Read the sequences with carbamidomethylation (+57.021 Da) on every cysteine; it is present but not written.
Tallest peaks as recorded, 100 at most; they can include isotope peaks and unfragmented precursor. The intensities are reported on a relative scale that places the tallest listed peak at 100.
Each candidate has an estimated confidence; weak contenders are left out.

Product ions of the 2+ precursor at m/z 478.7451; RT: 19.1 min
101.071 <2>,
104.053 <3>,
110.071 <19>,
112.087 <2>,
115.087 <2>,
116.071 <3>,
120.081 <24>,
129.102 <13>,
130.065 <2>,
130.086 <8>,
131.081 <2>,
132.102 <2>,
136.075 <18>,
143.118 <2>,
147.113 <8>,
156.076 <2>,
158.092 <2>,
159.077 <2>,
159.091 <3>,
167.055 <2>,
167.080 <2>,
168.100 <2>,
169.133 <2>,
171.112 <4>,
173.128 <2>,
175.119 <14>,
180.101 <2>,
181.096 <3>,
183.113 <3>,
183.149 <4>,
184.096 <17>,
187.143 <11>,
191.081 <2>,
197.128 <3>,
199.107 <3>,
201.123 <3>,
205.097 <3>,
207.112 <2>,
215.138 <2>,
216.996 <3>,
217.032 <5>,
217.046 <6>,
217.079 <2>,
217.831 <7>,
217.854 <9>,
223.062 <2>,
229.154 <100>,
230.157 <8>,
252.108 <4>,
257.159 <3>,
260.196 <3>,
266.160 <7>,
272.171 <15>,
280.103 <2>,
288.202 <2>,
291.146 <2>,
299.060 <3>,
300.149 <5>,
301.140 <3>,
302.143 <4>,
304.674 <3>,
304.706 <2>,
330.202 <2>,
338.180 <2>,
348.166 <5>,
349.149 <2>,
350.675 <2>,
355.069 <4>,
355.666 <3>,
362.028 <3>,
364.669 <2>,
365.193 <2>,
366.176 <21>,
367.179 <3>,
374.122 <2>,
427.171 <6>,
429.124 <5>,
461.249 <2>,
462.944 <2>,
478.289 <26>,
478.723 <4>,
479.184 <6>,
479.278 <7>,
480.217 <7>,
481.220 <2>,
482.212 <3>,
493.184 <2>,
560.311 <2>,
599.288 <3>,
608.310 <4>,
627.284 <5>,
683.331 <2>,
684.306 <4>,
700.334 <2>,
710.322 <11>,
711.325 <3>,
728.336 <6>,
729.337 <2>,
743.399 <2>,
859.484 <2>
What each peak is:
229.154 y2+
120.081 F immonium
366.176 b2+
110.071 H immonium
710.322 b5-H2O+
230.157 y2+ isotope
728.336 b5+
627.284 b4+
348.166 b2-H2O+
599.288 a4+
711.325 b5-H2O+ isotope
367.179 b2+ isotope
355.666 b5-H2O++
201.123 a1+
338.180 a2+
729.337 b5+ isotope
330.202 y3+
132.102 y1+
364.669 b5++
349.149 b2-NH3+
Sequences that fit:
1. K[Succinyl]HNFTPL [0.90]
PTMs: succinylation on K1; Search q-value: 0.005; Protein: 3-ketoacyl-CoA thiolase, mitochondrial (Acaa2, Q8BWT1); Residues: 270-276; Observed mass: 955.476 Da

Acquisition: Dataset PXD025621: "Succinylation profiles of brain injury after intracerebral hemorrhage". Source species: Mus musculus. The sample: strain: C57BL/6; material: brain tissue; treatment: sham (saline injection); time: 3 days after surgery; extract: succinyllysine-enriched peptides. Digested with trypsin. Data were collected with HCD fragmentation on Q Exactive HF.